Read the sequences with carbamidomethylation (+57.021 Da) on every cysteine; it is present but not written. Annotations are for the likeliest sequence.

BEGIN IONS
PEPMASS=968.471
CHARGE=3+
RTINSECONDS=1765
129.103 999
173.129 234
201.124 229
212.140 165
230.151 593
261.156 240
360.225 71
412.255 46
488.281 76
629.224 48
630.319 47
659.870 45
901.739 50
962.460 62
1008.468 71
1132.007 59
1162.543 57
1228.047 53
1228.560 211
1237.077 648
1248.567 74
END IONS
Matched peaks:
ion	m/z
y2 +NK	261.16
y3 +V	360.23
y4 +Q	488.28
y11	1248.57
y20(2+)	1132.01
y22(2+) +PL	1237.08
b2 +SL	201.12
y1-H2O	129.10
y22-H2O(2+)	1228.05
y22-NH3(2+)	1228.56
b4-H2O	412.26
a2	173.13
precursor-NH3(3+)	962.46
int. TK-H2O	212.14
int. TK	230.15
Best hit: SLTKPLAENEEGEKQSEAENTEQVNK picked at isotope +1
Probability correct: 90%
Mods: none
Chemical formula: C119H196N34O50
Theoretical neutral mass: 2901.3840 Da
Backbone bonds with an ion: 7 of 25
Protein match: Protein FAM114A2 (FAM114A2, Q9NRY5)
Residues: 343-368
Species: Homo sapiens
Stretches of unproven order: S1-L2, T3-K4, P5-L6, A7-Q15, S16-E22, N25-K26

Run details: The sample is from Homo sapiens. The sample: material: liver tissue; method: LC-MS/MS, Q Exactive HF. Proteins were digested with trypsin. For these spectra the fragmentation method was HCD.